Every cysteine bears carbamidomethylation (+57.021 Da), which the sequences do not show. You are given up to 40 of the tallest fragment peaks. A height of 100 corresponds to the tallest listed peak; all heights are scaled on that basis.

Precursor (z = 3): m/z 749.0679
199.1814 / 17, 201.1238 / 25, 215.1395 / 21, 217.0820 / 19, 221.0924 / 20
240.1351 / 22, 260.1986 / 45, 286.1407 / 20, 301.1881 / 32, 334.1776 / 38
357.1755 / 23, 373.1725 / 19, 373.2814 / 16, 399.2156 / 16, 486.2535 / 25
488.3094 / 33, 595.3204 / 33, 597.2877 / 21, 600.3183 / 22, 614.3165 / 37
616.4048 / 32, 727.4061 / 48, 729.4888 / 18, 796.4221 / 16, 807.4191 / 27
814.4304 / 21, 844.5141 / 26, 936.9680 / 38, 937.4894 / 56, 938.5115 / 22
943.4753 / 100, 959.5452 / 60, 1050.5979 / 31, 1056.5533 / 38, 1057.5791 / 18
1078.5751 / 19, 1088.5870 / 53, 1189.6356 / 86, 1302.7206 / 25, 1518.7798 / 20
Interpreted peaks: 260.1986 y2, 373.2814 y3, 488.3094 y4, 616.4048 y5, 729.4888 y6, 844.5141 y7, 959.5452 y8, 1088.5870 y9, 1189.6356 y10, 595.3204 y10^2, 1302.7206 y11, 1518.7798 y13, 373.1725 b3, 486.2535 b4, 614.3165 b5, 727.4061 b6, 814.4304 b7, 943.4753 b8, 1056.5533 b9, 936.9680 b16^2, 240.1351 b2-18, 597.2877 b5-17, 796.4221 b7-18, 201.1238 LS internal, 215.1395 LT internal, 217.0820 SE internal, 357.1755 DIQ internal
Peptide candidates:
1. KEDIQLSELTEDDIKDILK, probability 0.99
Mods: none; Calculated mass: 2244.1737 Da; Precursor mass error: +3.6 ppm; Share of listed intensity explained: 73%; Backbone bonds with an ion: 15 of 18; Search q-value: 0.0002; Observed mass: 2244.182 Da; Residues whose order the peaks leave open: K1-D3, L18-K19

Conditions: Sample conditions: organism: Plasmodium falciparum; strain: NF54; extract: streptavidin pull-down of biotinylated proteins; method: nanoLC-MS/MS Orbitrap Exploris 480 DDA positive mode. Protease: trypsin. Dissociation method: HCD.